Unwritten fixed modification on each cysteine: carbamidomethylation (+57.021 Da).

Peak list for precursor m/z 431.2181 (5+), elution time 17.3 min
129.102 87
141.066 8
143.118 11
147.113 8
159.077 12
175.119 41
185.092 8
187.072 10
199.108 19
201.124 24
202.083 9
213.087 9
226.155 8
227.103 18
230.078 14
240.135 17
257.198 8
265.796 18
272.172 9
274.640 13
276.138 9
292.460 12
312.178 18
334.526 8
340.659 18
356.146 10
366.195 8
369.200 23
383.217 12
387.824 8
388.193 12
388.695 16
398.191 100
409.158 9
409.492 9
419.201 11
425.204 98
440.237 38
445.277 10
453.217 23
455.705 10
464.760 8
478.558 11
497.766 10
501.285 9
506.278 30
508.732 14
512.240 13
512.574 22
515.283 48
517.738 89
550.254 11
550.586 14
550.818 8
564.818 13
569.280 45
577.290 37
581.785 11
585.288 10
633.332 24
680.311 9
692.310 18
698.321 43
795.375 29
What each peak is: y(7)²⁺ = 398.191, b(2)²⁺ = 129.102, b(9)²⁺ = 515.283, y(5) = 569.280, y(6) = 698.321, y(1) = 175.119, y(4) = 440.237, b(9)-H2O²⁺ = 506.278, y(7) = 795.375, int TV = 201.124, y(3) = 369.200, int TP = 199.108, int PE = 227.103, y(6)-H2O²⁺ = 340.659, y(2) = 312.178, y(7)³⁺ = 265.796, int ND = 230.078, b(10)²⁺ = 564.818, int PKEET = 585.288, b(4) = 445.277, int PEE = 356.146, y(8)²⁺ = 455.705, int ND-CO = 202.083, y(6)-H2O = 680.311, int DP = 213.087, y(5)-H2O²⁺ = 276.138, int DP-CO = 185.092, b(8)²⁺ = 464.760, int PK = 226.155, b(2) = 257.198
Potential peptides:
1. KKSTPKEETVNDPEEAGHR (near certain)
Modifications: none
Error: -0.7 ppm
Protein's organism: Homo sapiens
Observed mass: 2151.054 Da

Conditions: The sample comes from Homo sapiens. Recorded for this sample: clinical group: histologically normal; time: fetal; material: gut; extract: basic reversed-phase peptide fractionation; method: basic reversed-phase fractionation, LTQ Orbitrap Elite; fraction: 01. The enzyme used for digestion was trypsin. The spectra were recorded with HCD fragmentation.